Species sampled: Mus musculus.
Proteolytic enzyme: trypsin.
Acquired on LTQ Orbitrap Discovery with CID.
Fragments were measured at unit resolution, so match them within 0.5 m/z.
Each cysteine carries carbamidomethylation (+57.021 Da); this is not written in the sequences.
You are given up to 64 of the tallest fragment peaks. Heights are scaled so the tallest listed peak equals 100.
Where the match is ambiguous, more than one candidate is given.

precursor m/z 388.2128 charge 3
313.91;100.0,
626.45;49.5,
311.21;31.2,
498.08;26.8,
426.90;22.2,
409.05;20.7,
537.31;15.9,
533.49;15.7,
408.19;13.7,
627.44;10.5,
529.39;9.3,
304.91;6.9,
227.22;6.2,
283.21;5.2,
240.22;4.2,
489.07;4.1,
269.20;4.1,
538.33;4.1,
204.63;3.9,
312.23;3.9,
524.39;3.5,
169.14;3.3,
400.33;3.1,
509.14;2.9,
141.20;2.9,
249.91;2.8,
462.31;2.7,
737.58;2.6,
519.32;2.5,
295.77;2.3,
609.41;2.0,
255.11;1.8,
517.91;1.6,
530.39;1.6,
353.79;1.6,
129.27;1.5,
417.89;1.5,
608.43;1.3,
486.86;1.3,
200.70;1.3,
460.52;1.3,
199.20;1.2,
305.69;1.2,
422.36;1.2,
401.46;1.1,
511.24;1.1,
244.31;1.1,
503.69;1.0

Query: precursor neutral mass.
That works out to 1161.617 Da: (m/z − 1.00728) × 3.

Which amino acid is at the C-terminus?
Lysine, i.e. K.

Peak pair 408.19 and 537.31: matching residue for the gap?
A gap of 129.12 fits glutamate (E), residue mass 129.04.

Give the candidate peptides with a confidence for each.
#1 PAAAPEPERPK (confident)

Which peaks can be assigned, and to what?
141.20 = a2; 169.14 = b2; 204.63 = b5^2; 227.22 = y2-NH3; 240.22 = b3; 269.20 = b6^2; 283.21 = a4; 304.91 = y5-H2O^2; 311.21 = b4; 313.91 = y5^2; 400.33 = y3; 401.46 = y3 M+1; 408.19 = b5; 426.90 = y7^2; 462.31 = y8^2; 498.08 = y9^2; 519.32 = b6-H2O; 524.39 = y10-H2O^2; 529.39 = y4; 530.39 = y4 M+1; 533.49 = y10^2; 537.31 = b6; 538.33 = b6 M+1; 626.45 = y5; 627.44 = y5 M+1

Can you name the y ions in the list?
y3, y4, y5, y7, y8, y9 and y10.

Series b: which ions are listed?
b2, b3, b4, b5 and b6.